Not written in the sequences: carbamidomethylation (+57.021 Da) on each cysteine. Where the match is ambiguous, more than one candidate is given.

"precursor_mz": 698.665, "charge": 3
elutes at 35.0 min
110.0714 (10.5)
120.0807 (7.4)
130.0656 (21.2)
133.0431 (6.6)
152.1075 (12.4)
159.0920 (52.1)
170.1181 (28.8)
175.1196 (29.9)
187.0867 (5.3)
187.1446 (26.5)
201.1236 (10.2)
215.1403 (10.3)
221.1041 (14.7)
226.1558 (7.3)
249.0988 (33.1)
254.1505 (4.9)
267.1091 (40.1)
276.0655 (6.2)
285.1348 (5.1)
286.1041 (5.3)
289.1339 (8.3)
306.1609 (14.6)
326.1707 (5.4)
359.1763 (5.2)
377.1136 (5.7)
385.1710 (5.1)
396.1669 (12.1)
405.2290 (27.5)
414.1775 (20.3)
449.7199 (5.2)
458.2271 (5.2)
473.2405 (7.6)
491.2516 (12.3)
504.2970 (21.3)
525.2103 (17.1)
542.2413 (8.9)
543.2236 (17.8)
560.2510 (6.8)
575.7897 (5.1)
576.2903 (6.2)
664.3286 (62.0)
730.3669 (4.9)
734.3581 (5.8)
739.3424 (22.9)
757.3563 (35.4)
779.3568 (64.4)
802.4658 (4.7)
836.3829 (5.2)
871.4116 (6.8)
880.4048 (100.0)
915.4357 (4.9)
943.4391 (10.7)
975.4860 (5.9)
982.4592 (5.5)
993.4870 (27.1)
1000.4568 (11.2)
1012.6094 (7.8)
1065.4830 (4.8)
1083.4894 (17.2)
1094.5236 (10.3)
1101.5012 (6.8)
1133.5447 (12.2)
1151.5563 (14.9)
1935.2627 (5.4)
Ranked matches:
#1 EHFEK(hib)WGTLTDCVVMR: 90%
Intensity explained: 80%; Bond coverage: 14 of 15; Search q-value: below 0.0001; Observed mass: 2092.973 Da; Order not fixed by the main ion series: E1-H2
Fragment ions:
110.0714 (10.5) [imm H]
120.0807 (7.4) [imm F]
130.0656 (21.2) [none]
133.0431 (6.6) [imm C(cam)]
152.1075 (12.4) [none]
159.0920 (52.1) [imm W]
170.1181 (28.8) [none]
175.1196 (29.9) [y1]
187.0867 (5.3) [none]
187.1446 (26.5) [int(TL-CO)]
201.1236 (10.2) [none]
215.1403 (10.3) [int(TL)]
221.1041 (14.7) [none]
226.1558 (7.3) [none]
249.0988 (33.1) [b2-H2O]
254.1505 (4.9) [none]
267.1091 (40.1) [b2]
276.0655 (6.2) [int(DC)]
285.1348 (5.1) [int(HF)]
286.1041 (5.3) [none]
289.1339 (8.3) [y2-NH3]
306.1609 (14.6) [y2]
326.1707 (5.4) [none]
359.1763 (5.2) [int(CVV)]
377.1136 (5.7) [int(TDC)]
385.1710 (5.1) [none]
396.1669 (12.1) [b3-H2O]
405.2290 (27.5) [y3]
414.1775 (20.3) [b3]
449.7199 (5.2) [none]
458.2271 (5.2) [none]
473.2405 (7.6) [int(FEK(hib)-H2O)]
491.2516 (12.3) [int(FEK(hib))]
504.2970 (21.3) [y4]
525.2103 (17.1) [b4-H2O]
542.2413 (8.9) [none]
543.2236 (17.8) [b4]
560.2510 (6.8) [none]
575.7897 (5.1) [none]
576.2903 (6.2) [y10^2]
664.3286 (62.0) [y5]
730.3669 (4.9) [none]
734.3581 (5.8) [none]
739.3424 (22.9) [b5-H2O]
757.3563 (35.4) [b5]
779.3568 (64.4) [y6]
802.4658 (4.7) [none]
836.3829 (5.2) [b13-H2O^2]
871.4116 (6.8) [none]
880.4048 (100.0) [y7]
915.4357 (4.9) [a6]
943.4391 (10.7) [b6]
975.4860 (5.9) [y8-H2O]
982.4592 (5.5) [none]
993.4870 (27.1) [y8]
1000.4568 (11.2) [b7]
1012.6094 (7.8) [none]
1065.4830 (4.8) [none]
1083.4894 (17.2) [b8-H2O]
1094.5236 (10.3) [y9]
1101.5012 (6.8) [b8]
1133.5447 (12.2) [y10-H2O]
1151.5563 (14.9) [y10]
1935.2627 (5.4) [none]

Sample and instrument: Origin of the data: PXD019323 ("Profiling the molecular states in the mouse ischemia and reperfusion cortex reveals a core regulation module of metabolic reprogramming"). The origin of the sample is Mus musculus. The peptides result from digestion with trypsin. Acquired on Q Exactive Plus with HCD.